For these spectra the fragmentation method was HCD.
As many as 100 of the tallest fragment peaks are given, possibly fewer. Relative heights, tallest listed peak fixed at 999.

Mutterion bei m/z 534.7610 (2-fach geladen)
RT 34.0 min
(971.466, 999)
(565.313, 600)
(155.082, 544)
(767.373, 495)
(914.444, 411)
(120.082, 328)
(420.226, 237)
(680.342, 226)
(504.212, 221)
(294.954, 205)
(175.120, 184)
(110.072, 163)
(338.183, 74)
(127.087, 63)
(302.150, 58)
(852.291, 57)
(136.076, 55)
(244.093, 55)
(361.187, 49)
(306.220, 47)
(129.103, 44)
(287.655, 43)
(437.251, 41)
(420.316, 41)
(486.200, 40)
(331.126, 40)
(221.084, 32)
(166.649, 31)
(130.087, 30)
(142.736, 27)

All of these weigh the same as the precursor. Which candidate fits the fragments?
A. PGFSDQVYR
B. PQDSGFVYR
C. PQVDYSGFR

A fits best. Match counts for b and y ions: 11 for A, 4 for B and 2 for C.

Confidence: near certain
What each peak is:
- y8, 971.47
- y4, 565.31
- b2, 155.08
- y6, 767.37
- y7, 914.44
- imm. F, 120.08
- y3-NH3, 420.23
- y5, 680.34
- b5, 504.21
- y1, 175.12
- y2, 338.18
- a2, 127.09
- b3, 302.15
- imm. Y, 136.08
- internal DQ, 244.09
- y3, 437.25
- b5-H2O, 486.20
- internal SDQ, 331.13